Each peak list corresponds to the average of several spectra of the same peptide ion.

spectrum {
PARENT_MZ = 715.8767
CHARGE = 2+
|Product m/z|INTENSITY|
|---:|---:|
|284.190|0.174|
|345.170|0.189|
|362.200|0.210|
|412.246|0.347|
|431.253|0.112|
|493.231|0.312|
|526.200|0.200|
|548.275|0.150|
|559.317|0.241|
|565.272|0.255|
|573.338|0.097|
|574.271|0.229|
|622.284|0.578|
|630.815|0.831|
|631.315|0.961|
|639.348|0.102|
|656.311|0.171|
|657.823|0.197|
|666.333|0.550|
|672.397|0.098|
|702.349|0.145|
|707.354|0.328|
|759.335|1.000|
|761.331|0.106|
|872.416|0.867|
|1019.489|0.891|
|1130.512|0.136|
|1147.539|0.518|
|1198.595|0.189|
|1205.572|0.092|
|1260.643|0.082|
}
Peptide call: VALQFIHEMQSK - 0.99
Monoisotopic mass: 1429.7388 Da
Order taken from the database: Q10-K12
Identified fragments: 284.190 [b3], 345.170 [y3-NH3], 362.200 [y3], 412.246 [b4], 493.231 [y4], 526.200 [int(HEMQ)], 559.317 [b5], 565.272 [y9-H2O 2+], 574.271 [y9 2+], 622.284 [y5], 630.815 [y10 2+], 631.315 [y10 2+ isotope], 657.823 [y11-NH3 2+], 666.333 [y11 2+], 672.397 [b6], 707.354 [prec-NH3 2+], 759.335 [y6], 872.416 [y7], 1019.489 [y8], 1130.512 [y9-NH3], 1147.539 [y9], 1260.643 [y10]

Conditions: The biological material was derived from Zea mays. Fragmentation method: CID.